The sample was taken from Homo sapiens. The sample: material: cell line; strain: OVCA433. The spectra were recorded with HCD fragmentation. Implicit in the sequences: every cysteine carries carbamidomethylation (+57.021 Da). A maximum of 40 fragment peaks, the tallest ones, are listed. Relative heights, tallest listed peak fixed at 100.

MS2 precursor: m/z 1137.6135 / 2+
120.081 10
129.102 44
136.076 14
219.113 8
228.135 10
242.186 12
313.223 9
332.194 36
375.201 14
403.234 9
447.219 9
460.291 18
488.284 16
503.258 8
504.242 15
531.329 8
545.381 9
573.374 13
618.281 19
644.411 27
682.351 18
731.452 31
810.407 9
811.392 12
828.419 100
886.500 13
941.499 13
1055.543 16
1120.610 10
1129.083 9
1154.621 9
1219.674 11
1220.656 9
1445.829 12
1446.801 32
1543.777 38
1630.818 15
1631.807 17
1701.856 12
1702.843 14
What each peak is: F immonium at 120.08; Y immonium at 136.08; internal AF at 219.11; internal NL at 228.14; b2 at 242.19; b3 at 313.22; y3 at 332.19; internal AFLA at 403.23; y4 at 447.22; b4 at 460.29; y5 at 504.24; a5 at 545.38; b5 at 573.37; y6 at 618.28; b6 at 644.41; b7 at 731.45; y8-NH3 at 811.39; y8 at 828.42; y9 at 941.50; y10 at 1055.54; b10 at 1120.61; parent-NH3^2 at 1129.08; y11 at 1154.62; b11 at 1219.67; b13 at 1446.80; y14 at 1543.78; y15 at 1630.82; y16 at 1701.86
Proposed peptide: LKAFLASPEYVNLPINGN[Deamidated]GKQ [98%]
Modified residues: deamidation on N18
Calculated mass: 2273.2056 Da
Precursor mass error: +3.0 ppm
Source protein: Glutathione S-transferase P (GSTP1, P09211)
Location: 190-210
Residues whose order the peaks leave open: L1-K2, P8-Y10, P14-I15, G19-Q21